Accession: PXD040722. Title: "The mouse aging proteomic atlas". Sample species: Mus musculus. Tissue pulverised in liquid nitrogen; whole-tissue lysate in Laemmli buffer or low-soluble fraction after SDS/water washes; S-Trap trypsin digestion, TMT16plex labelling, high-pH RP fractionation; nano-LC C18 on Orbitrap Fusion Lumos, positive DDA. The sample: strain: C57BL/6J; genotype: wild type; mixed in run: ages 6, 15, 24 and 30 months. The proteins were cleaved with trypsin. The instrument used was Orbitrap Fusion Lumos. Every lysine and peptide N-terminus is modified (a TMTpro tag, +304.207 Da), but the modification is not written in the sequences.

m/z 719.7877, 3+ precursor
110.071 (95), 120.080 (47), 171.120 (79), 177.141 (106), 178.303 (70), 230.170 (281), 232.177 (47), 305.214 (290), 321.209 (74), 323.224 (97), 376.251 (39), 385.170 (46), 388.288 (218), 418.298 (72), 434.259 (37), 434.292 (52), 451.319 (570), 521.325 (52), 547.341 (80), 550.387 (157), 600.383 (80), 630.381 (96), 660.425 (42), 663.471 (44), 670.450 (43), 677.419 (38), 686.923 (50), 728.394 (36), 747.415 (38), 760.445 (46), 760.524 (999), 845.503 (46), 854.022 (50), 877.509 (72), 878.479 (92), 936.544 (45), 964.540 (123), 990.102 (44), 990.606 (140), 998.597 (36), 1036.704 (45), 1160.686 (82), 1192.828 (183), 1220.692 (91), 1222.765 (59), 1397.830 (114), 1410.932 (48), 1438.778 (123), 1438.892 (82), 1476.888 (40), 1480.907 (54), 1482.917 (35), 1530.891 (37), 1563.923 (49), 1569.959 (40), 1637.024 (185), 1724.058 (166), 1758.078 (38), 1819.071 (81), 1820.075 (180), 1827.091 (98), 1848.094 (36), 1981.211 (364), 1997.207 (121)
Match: no confident match